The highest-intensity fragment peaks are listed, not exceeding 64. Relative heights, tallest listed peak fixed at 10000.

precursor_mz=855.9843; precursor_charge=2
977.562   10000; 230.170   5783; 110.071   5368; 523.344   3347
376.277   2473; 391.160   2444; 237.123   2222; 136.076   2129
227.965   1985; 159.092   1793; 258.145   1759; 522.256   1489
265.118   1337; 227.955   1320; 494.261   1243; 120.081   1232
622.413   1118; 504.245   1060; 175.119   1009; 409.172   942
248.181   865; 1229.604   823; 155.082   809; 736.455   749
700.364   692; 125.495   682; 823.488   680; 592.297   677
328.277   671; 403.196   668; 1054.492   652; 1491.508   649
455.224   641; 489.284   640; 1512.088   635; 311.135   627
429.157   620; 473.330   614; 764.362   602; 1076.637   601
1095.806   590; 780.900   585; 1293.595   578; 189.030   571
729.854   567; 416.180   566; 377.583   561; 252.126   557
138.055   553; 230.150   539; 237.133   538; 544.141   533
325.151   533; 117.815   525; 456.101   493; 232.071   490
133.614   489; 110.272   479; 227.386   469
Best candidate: TYSGILVPGSNVFK[TMT6plex] - high
Modified residues: a TMT 6/10/11-plex tag on K14
Chemical formula: C77[13C]4H128N17[15N]O22
Monoisotopic mass: 1709.9555 Da
Neutral mass: 1709.954 Da
Fragment annotation:
* 376.277 = y1
* 523.344 = y2
* 622.413 = y3
* 736.455 = y4
* 823.488 = y5
* 977.562 = y7
* 489.284 = y7^2
* 1076.637 = y8
* 265.118 = b2
* 409.172 = b4
* 522.256 = b5
* 391.160 = b4-18
* 504.245 = b5-18
* 237.123 = a2
* 494.261 = a5
* 155.082 = int. PG
* 258.145 = int. SGI
* 455.224 = int. PGSNV
* 120.081 = imm F
* 136.076 = imm Y
* 230.170 = cleaved tag

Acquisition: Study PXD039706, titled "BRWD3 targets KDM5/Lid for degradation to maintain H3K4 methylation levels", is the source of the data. Origin (species): Drosophila melanogaster. Experimental condition: material: embryos; time: 18-24 h after egg laying; extract: anti-HA immunoprecipitation; mixed conditions: BRWD3-HA IP and Oregon-R control IP, 3 replicates each. The enzyme used for digestion was trypsin. MS2 spectra: HCD, acquired on Orbitrap Fusion.